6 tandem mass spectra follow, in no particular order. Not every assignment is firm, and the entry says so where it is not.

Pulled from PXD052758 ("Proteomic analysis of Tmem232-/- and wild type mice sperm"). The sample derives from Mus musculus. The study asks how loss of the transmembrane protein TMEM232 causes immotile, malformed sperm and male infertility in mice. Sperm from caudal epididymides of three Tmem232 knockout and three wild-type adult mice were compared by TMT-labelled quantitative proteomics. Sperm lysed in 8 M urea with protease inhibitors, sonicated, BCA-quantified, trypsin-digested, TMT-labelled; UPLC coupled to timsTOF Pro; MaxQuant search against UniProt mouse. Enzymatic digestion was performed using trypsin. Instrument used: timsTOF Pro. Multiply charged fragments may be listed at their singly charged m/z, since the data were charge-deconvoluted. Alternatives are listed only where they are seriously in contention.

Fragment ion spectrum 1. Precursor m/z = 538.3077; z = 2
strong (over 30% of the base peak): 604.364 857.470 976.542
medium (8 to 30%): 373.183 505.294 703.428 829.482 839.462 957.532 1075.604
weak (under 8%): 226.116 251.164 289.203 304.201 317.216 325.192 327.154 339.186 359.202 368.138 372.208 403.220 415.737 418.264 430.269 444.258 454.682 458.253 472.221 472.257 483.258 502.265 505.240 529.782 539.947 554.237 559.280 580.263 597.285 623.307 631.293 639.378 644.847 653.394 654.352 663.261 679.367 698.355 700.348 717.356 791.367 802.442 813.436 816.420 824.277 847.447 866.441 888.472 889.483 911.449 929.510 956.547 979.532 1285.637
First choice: VFS[-18.0106]GVVSTGLK, probability 85%
Mods: dehydration on S3 | Precursor error: -6.0 ppm | Cleavages seen: 9 of 10 | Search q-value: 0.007
Fragment assignments:
317.216 → y3
418.264 → y4
505.294 → y5
604.364 → y6
703.428 → y7
829.482 → y9
976.542 → y10
373.183 → b4
472.257 → b5
816.420 → b9
929.510 → b10
444.258 → a5
1075.604 → prec
226.116 → internal S[-18.0106]GV

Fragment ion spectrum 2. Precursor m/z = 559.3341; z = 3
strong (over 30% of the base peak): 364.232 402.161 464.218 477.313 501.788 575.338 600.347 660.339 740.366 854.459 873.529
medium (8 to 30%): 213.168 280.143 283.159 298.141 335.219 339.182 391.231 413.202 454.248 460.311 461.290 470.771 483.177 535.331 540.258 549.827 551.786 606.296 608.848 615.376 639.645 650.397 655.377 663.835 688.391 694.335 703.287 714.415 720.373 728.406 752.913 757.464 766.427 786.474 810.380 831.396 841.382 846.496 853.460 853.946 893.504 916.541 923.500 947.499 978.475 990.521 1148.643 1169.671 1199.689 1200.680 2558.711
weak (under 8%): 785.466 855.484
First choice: LLHIPTQHLYIVTK, probability 75%
Fragment assignments:
460.311 → y4
873.529 → y7
1199.689 → y10
600.347 → y10^2+
364.232 → b3
477.313 → b4
470.771 → b8^2+
608.848 → b10^2+
785.466 → b7-H2O
923.500 → b8-NH3
461.290 → internal LHIP

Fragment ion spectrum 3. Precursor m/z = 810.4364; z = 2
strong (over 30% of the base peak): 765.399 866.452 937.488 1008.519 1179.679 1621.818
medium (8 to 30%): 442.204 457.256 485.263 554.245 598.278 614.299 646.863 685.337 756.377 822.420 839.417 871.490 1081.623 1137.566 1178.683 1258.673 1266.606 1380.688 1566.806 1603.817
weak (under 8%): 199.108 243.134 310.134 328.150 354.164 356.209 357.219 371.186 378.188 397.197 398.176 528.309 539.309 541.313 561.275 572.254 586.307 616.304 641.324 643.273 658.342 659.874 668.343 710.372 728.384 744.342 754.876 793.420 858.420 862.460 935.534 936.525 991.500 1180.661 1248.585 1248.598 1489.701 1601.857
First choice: no reliable match

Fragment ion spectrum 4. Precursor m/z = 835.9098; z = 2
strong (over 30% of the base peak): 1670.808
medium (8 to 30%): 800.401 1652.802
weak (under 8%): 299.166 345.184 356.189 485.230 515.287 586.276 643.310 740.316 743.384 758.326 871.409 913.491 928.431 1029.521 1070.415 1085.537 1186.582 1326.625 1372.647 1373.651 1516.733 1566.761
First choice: GP[+15.9949]KGETGDIGPMGLP[+15.9949]GR, probability 70%
Fragment assignments:
345.184 → y3
515.287 → y5
743.384 → y7
800.401 → y8
913.491 → y9
1085.537 → y11
1186.582 → y12
1372.647 → y14
299.166 → b3
356.189 → b4
485.230 → b5
586.276 → b6
643.310 → b7
758.326 → b8
871.409 → b9
928.431 → b10
1326.625 → b14
740.316 → b8-H2O
1670.808 → prec
1373.651 → y14 isotope

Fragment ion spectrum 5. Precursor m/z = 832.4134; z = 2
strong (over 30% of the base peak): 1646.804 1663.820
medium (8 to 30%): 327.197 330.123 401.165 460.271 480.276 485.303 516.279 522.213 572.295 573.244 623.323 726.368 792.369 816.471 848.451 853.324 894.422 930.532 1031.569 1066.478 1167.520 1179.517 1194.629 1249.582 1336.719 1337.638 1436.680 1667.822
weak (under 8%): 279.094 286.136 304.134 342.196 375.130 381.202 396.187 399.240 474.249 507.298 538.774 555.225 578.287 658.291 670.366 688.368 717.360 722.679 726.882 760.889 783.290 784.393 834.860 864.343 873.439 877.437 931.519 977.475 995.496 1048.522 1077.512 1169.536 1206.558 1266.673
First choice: QVVAVTGDGTNDGPALK plus a sodium ion in place of a proton (+21.982 Da), site not determined, probability 40%
Fragment assignments:
485.303 → y5
894.422 → y9
1066.478 → y11
1167.520 → y12
1337.638 → y14
1436.680 → y15
327.197 → b3
1179.517 → b12
1249.582 → y13-NH3
480.276 → b5-NH3
1663.820 → prec

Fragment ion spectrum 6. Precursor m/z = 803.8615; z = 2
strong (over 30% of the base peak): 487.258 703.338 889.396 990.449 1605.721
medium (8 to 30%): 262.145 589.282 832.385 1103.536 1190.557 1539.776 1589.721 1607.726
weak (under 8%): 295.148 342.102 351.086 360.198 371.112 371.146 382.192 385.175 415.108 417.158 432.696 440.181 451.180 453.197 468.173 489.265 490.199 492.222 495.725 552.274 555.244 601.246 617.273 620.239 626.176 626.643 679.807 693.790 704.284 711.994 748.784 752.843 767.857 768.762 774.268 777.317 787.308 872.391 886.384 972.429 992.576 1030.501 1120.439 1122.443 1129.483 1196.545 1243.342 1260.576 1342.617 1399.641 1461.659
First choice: VDN[+0.9840]SSLTGESEPQSR, probability 95%
Mods: deamidation on N3 | Precursor error: -2.1 ppm | Cleavages seen: 8 of 14 | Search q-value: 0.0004
Fragment assignments:
262.145 → y2
487.258 → y4
703.338 → y6
832.385 → y7
889.396 → y8
990.449 → y9
495.725 → y9^2+
1103.536 → y10
552.274 → y10^2+
1190.557 → y11
417.158 → b4
617.273 → b6
1120.439 → b11
872.391 → y8-NH3
972.429 → y9-H2O
1260.576 → y12-NH3
886.384 → b9-H2O
589.282 → a6